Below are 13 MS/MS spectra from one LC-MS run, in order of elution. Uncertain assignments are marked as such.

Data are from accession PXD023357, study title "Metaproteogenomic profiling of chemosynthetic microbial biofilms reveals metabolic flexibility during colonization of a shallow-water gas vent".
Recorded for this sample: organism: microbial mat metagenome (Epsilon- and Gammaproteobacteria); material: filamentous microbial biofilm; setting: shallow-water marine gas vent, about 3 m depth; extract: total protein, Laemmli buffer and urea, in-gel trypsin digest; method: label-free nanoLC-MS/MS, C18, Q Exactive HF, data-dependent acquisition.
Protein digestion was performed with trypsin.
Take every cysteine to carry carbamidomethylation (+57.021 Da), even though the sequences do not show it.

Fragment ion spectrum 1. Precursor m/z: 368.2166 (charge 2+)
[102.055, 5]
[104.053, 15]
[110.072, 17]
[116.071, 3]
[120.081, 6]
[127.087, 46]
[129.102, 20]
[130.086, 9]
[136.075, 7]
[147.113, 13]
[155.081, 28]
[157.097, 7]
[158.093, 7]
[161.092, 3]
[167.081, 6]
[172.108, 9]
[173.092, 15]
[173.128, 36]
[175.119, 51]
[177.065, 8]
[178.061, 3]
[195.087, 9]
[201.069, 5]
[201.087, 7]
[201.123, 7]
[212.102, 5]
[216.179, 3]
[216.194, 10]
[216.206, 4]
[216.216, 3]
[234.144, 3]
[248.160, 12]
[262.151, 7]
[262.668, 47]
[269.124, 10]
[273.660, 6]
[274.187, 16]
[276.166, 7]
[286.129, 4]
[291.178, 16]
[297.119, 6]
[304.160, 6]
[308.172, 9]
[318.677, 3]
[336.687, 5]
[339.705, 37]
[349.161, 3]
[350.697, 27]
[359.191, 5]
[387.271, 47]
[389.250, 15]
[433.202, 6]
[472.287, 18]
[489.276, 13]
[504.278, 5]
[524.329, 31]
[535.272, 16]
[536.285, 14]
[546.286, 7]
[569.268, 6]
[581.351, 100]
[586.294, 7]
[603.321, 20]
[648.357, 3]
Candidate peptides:
* GPGHLVR (85%)
* none of these (15%)
Theoretical neutral mass: 734.4188 Da | Explained intensity: 52%
Explained peaks:
ion	m/z
y(5)	581.351
y(1)	175.119
y(3)	387.271
y(4)^2	262.668
a(2)	127.087
y(6)^2	339.705
y(4)	524.329
b(2)	155.081
immonium H	110.072
y(5)^2	291.178
y(2)	274.187
GHL internal	308.172
GH internal	195.087
y(1)-NH3	158.093
b(3)	212.102
b(4)	349.161

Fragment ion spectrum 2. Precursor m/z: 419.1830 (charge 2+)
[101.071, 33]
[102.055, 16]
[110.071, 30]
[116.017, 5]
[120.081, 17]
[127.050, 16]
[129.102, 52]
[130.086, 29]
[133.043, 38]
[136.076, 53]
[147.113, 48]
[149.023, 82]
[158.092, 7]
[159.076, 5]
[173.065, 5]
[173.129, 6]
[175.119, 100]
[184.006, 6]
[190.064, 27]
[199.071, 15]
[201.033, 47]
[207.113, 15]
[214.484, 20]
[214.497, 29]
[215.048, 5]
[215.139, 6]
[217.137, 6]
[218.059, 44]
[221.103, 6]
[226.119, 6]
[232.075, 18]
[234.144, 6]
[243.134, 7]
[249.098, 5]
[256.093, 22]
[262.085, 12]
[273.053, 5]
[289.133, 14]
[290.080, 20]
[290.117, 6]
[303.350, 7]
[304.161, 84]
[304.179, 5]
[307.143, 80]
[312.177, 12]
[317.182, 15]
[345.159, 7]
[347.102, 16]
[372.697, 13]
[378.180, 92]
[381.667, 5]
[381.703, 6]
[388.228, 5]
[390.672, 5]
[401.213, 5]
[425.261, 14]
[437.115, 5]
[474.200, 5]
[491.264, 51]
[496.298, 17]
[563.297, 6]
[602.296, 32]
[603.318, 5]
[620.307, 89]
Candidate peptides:
* GCEIACK (95%)
Theoretical neutral mass: 836.3521 Da | Explained intensity: 45%
Explained peaks:
ion	m/z
y(3)	378.180
y(5)	620.307
y(2)	307.143
y(1)-H2O	129.102
y(4)	491.264
y(1)	147.113
b(2)	218.059
immonium C(cam)	133.043
y(5)-H2O	602.296
y(1)-NH3	130.086
a(2)	190.064
immonium E	102.055
b(3)	347.102
y(2)-H2O	289.133
IAC internal	345.159
y(2)-NH3	290.117
CEIA internal	474.200
y(6)^2	390.672
y(6)-H2O^2	381.667

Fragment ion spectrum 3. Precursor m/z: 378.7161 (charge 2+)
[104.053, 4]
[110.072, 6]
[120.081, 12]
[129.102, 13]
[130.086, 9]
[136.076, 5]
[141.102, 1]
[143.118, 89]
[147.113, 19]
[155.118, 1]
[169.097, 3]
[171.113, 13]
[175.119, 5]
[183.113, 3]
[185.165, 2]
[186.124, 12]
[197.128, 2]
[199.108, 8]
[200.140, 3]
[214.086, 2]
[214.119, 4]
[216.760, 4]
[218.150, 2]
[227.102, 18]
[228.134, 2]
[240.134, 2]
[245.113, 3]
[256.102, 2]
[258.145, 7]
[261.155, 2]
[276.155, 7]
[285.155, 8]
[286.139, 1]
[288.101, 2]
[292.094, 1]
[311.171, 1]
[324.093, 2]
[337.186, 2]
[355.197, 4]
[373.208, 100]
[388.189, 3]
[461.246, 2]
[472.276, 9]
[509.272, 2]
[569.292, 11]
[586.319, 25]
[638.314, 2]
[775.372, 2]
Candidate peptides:
* GLNVPEK (80%)
* none of these (20%)
Explained peaks:
ion	m/z
y(3)	373.208
a(2)	143.118
y(5)	586.319
y(1)	147.113
PE internal	227.102
y(1)-H2O	129.102
b(2)	171.113
NV-CO internal	186.124
y(5)-NH3	569.292
y(4)	472.276
y(1)-NH3	130.086
b(3)	285.155
PE-CO internal	199.108
y(2)	276.155
y(2)-H2O	258.145
y(3)-H2O	355.197
NV internal	214.119
LN-CO internal	200.140
VP internal	197.128
LN internal	228.134
NVP internal	311.171

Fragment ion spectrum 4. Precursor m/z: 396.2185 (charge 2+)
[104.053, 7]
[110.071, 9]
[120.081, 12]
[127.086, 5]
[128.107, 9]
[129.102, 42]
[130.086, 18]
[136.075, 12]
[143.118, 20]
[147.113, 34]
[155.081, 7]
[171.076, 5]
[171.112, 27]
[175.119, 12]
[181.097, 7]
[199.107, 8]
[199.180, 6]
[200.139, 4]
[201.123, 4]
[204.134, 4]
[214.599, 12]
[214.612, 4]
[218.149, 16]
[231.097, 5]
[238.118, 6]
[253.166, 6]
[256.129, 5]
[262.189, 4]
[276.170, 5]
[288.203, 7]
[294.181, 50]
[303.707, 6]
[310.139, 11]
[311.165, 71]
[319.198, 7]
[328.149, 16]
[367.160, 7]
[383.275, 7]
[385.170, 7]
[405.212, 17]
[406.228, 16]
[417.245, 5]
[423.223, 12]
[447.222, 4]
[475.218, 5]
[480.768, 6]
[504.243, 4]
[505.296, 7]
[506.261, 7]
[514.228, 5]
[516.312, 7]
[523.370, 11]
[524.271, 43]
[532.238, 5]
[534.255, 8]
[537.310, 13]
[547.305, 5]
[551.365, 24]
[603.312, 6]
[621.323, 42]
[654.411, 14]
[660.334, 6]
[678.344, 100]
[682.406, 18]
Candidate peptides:
* LGPTEFK (95%)
Theoretical neutral mass: 790.4225 Da | Explained intensity: 66%
Explained peaks:
ion	m/z
y(6)	678.344
y(5)^2	311.165
y(2)	294.181
y(4)	524.271
y(5)	621.323
y(1)-H2O	129.102
y(1)	147.113
b(2)	171.112
a(2)	143.118
y(1)-NH3	130.086
y(3)-H2O	405.212
PTE internal	328.149
immonium F	120.081
y(3)	423.223
PTE-H2O internal	310.139
PT internal	199.107
GP internal	155.081
PT-H2O internal	181.097
y(4)-H2O	506.261
GPTE internal	385.170
y(5)-H2O	603.312
GPT-H2O internal	238.118
y(6)-H2O	660.334
TE internal	231.097
GP-CO internal	127.086
GPT internal	256.129
PTEF internal	475.218
y(2)-H2O	276.170

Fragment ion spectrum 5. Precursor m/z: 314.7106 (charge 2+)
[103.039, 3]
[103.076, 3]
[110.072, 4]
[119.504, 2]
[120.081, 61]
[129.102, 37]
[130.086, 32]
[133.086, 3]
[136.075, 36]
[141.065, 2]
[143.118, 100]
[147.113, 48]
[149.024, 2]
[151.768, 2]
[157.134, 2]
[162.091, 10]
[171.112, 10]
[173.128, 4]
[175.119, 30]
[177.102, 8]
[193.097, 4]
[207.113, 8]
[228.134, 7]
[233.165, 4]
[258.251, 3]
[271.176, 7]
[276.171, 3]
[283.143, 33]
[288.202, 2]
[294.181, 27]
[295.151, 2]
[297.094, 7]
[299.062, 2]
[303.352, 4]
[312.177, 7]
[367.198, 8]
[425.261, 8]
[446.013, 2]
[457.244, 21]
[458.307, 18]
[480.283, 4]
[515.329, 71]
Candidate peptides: unidentified

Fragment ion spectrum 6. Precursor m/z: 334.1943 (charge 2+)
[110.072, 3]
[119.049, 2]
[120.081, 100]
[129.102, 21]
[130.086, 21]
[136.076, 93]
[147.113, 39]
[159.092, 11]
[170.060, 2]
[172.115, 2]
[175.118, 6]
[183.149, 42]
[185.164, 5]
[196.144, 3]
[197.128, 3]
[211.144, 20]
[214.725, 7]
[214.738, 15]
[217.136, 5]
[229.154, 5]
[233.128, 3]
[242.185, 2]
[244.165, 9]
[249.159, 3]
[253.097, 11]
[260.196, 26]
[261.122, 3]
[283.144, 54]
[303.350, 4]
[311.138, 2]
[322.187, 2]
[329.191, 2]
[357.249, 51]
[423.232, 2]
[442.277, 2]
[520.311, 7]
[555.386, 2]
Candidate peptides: unidentified

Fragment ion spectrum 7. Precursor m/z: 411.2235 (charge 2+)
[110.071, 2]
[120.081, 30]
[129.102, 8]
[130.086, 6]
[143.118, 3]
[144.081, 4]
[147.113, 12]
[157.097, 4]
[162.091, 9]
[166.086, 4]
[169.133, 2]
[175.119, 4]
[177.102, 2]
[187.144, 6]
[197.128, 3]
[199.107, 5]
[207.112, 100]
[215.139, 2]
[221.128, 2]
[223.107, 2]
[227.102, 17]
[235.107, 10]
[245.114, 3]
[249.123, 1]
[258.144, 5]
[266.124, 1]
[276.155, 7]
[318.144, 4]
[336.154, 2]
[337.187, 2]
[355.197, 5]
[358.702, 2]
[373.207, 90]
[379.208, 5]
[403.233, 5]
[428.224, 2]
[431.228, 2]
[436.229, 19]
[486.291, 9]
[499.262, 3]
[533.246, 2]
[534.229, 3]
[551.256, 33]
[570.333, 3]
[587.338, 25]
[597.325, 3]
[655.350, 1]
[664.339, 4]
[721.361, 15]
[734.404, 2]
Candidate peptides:
* SFTLPEK (95%)
Theoretical neutral mass: 820.4331 Da | Explained intensity: 72%
Explained peaks:
ion	m/z
a(2)	207.112
y(3)	373.207
immonium F	120.081
y(5)	587.338
PE internal	227.102
y(1)	147.113
b(2)	235.107
y(4)	486.291
y(1)-H2O	129.102
y(2)	276.155
y(1)-NH3	130.086
TL-CO internal	187.144
y(2)-H2O	258.144
y(3)-H2O	355.197
PE-CO internal	199.107
b(3)-H2O	318.144
TL-H2O internal	197.128
y(6)	734.404
TL internal	215.139
b(4)-H2O	431.228
FT-CO internal	221.128
b(3)	336.154
y(6)-H2O^2	358.702
FT internal	249.123

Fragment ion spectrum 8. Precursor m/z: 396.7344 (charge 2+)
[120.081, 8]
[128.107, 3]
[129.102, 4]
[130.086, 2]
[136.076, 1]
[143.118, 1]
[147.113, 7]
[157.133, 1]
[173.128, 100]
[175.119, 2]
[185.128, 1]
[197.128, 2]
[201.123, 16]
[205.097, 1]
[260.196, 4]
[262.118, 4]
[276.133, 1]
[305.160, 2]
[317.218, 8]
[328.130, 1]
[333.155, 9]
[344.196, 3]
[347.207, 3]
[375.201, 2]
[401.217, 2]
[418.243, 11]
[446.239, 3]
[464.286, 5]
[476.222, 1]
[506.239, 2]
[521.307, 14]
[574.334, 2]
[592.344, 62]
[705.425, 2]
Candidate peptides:
* SLAGFGLK (99%)
Theoretical neutral mass: 791.4541 Da | Explained intensity: 86%
Explained peaks:
ion	m/z
a(2)	173.128
y(6)	592.344
b(2)	201.123
y(5)	521.307
AGFG internal	333.155
immonium F	120.081
y(3)	317.218
y(1)	147.113
y(4)	464.286
y(2)	260.196
y(1)-H2O	129.102
GFG internal	262.118
y(1)-NH3	130.086
y(7)	705.425
GFGL internal	375.201
GF internal	205.097
AGF internal	276.133
LA-CO internal	157.133
LA internal	185.128

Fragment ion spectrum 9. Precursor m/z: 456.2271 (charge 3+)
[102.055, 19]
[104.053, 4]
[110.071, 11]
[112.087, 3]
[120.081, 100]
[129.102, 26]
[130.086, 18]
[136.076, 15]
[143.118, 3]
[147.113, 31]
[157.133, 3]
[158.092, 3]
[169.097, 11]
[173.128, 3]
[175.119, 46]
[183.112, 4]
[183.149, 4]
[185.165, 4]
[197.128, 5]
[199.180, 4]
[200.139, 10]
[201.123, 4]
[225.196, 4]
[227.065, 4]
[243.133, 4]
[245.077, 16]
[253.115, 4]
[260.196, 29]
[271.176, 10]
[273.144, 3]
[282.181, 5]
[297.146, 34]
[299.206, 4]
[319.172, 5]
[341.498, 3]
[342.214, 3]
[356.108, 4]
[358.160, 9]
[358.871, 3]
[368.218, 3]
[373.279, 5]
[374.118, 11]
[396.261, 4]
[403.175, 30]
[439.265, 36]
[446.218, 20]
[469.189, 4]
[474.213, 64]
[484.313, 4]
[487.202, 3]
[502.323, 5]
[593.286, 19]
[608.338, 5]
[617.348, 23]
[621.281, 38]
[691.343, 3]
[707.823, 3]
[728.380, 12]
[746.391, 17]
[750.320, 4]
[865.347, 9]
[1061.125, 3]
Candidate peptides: no confident match

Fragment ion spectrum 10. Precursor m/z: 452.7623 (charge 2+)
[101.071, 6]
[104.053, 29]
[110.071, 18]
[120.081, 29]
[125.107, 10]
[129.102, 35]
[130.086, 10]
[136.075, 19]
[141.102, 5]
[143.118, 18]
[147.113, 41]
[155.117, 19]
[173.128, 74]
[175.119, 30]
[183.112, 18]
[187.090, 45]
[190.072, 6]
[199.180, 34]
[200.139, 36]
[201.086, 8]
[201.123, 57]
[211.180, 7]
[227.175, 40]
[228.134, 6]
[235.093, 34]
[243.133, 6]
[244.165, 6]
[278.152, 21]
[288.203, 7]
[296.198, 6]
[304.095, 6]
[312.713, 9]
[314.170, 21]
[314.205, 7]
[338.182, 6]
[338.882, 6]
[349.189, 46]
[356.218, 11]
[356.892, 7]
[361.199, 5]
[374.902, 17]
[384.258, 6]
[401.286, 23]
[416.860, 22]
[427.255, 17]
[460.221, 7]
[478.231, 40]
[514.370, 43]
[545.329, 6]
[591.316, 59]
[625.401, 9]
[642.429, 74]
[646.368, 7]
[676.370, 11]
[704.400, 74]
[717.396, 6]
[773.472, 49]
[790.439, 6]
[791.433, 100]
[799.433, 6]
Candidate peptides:
* LSLIEAMK (95%)
Theoretical neutral mass: 903.5099 Da | Explained intensity: 55%
Explained peaks:
ion	m/z
y(7)	791.433
y(6)	704.400
a(2)	173.128
y(5)	591.316
b(2)	201.123
y(3)	349.189
y(1)	147.113
LI internal	227.175
y(4)	478.231
y(1)-H2O	129.102
LI-CO internal	199.180
immonium M	104.053
y(2)	278.152
IEA internal	314.170
b(2)-H2O	183.112
LIEA internal	427.255
LIE internal	356.218
y(1)-NH3	130.086
EA internal	201.086
b(3)	314.205
y(4)-H2O	460.221
IE internal	243.133
b(3)-H2O	296.198

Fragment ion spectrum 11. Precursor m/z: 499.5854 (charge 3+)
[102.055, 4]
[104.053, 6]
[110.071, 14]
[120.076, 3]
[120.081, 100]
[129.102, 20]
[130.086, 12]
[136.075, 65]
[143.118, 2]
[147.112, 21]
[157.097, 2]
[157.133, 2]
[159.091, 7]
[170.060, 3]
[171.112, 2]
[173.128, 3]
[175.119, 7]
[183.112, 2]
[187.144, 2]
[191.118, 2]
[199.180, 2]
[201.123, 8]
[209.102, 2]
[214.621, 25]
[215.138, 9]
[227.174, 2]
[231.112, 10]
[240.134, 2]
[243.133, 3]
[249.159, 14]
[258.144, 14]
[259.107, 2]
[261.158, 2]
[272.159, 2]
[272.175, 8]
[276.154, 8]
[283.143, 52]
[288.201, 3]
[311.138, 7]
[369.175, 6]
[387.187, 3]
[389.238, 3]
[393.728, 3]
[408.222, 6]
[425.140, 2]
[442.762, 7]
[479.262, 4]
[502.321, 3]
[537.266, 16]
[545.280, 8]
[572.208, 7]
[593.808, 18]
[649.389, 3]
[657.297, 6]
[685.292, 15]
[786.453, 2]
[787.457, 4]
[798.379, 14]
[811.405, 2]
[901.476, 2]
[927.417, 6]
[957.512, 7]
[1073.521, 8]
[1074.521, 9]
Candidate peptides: none found

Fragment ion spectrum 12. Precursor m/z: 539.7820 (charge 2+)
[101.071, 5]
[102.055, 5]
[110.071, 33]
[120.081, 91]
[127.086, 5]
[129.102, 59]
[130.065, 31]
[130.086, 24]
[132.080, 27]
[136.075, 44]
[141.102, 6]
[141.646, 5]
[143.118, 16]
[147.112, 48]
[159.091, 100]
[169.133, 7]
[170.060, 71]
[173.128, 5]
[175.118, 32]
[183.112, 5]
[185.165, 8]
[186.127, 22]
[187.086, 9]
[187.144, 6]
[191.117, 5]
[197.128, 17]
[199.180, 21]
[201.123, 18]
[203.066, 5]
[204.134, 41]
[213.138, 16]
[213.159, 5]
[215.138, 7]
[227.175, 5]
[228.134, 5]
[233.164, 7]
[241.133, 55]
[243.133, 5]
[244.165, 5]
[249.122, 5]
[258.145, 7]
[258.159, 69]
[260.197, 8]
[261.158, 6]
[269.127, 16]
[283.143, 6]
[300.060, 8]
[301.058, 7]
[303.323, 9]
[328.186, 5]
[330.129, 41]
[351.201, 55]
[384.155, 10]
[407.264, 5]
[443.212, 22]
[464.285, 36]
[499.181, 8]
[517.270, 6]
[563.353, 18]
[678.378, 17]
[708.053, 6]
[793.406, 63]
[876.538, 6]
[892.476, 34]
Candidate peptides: unassigned

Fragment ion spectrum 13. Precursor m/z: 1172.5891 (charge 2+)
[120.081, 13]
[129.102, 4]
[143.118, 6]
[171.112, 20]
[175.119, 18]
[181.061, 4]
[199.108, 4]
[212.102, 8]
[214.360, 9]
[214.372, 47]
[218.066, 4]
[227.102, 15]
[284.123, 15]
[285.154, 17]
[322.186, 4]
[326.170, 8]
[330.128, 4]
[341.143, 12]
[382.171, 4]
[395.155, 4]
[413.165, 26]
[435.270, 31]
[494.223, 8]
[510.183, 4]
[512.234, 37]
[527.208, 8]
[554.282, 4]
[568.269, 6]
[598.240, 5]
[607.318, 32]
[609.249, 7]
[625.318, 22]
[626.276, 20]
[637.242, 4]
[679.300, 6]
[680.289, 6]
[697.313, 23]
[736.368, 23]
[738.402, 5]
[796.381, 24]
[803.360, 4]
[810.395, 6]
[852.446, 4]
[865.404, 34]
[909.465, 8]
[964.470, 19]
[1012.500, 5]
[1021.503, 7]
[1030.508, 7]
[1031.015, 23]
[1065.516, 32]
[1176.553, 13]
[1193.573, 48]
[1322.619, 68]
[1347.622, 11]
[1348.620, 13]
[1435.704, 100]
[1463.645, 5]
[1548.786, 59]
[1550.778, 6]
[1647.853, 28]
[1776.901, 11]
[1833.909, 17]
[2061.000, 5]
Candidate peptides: no peptide assigned